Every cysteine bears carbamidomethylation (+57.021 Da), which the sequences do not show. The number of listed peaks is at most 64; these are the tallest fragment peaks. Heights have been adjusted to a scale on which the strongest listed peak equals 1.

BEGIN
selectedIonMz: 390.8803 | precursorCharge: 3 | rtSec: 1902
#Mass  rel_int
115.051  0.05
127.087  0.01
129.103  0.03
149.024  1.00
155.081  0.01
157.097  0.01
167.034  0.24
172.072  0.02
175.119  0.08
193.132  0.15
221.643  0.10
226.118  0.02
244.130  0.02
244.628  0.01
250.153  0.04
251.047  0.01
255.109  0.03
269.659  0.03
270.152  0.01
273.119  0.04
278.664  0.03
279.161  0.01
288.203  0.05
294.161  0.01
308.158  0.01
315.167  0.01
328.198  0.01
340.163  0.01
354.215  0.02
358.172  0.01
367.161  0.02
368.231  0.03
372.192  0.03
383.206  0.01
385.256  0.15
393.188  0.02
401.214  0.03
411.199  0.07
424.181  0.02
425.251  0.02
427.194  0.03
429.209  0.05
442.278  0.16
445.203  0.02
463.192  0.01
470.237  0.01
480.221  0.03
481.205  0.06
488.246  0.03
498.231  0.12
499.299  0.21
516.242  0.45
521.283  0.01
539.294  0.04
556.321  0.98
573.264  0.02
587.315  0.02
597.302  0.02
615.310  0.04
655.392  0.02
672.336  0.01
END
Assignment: DKGGSAVGGGPLR
Certainty: 99%
Mods: none
Chemical formula: C48H83N17O17
Precursor error: +3.2 ppm
Intensity explained: 64%
Backbone bonds with an ion: 10 of 12
Protein: Synaptotagmin-3 (SYT3, Q9BQG1)
Precursor neutral mass: 1169.619 Da
Residues the ladder does not order: D1-K2
Peaks accounted for: internal GG 115.051; internal GP-CO 127.087; internal VG-CO 129.103; internal GP 155.081; internal VG 157.097; internal GGG 172.072; y1 175.119; y3++ 193.132; y4++ 221.643; b2-H2O 226.118; b2 244.130; y5++ 250.153; y6-NH3++ 270.152; internal GGSA 273.119; y6++ 278.664; y2 288.203; b7++ 308.158; internal GSAV 315.167; y7++ 328.198; b4-H2O 340.163; b4 358.172; y3-NH3 368.231; y3 385.256; y4-NH3 425.251; b5-H2O 427.194; y4 442.278; b5 445.203; a6 488.246; b6-H2O 498.231; y5 499.299; b6 516.242; y6-NH3 539.294; y6 556.321; a7 587.315; b7-H2O 597.302; b7 615.310; y7 655.392; b8 672.336

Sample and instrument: The sample was sourced from Homo sapiens. Peptides were produced with trypsin as the protease. Fragmentation was done with HCD.